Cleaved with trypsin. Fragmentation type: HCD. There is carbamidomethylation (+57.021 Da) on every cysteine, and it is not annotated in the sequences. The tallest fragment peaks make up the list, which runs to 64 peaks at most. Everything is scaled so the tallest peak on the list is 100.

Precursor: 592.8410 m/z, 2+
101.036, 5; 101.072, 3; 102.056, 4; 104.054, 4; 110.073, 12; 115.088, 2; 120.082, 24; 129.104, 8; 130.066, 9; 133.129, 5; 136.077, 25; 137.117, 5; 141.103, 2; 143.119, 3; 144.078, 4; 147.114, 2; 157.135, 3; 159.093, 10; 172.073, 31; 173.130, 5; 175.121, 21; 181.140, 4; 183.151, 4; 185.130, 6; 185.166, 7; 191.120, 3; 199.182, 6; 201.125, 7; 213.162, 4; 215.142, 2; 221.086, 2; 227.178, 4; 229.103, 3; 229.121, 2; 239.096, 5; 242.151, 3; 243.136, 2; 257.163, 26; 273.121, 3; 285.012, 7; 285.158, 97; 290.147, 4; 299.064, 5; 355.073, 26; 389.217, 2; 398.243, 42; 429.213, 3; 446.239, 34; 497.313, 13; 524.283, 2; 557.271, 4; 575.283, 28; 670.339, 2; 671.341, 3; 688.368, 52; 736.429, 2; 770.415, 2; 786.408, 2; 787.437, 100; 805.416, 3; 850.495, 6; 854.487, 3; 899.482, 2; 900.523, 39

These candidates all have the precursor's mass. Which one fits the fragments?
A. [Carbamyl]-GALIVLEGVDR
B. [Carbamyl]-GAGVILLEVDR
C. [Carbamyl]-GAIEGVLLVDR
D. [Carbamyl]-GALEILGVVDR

The answer is A, [Carbamyl]-GALIVLEGVDR. b and y ions matched: 13 for A, 5 for B, 7 for C and 7 for D.

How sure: 0.99
Annotated peaks: 175.121 y1; 290.147 y2; 389.217 y3; 446.239 y4; 575.283 y5; 688.368 y6; 787.437 y7; 900.523 y8; 101.036 b1; 172.073 b2; 285.158 b3; 398.243 b4; 497.313 b5; 273.121 y2-NH3; 429.213 y4-NH3; 557.271 y5-H2O; 671.341 y6-NH3; 770.415 y7-NH3; 144.078 a2; 257.163 a3; 157.135 internal-AL-CO; 185.130 internal-AL; 185.166 internal-IV-CO; 199.182 internal-LI-CO; 213.162 internal-IV; 215.142 internal-LE-CO; 227.178 internal-LI; 243.136 internal-LE; 102.056 E immonium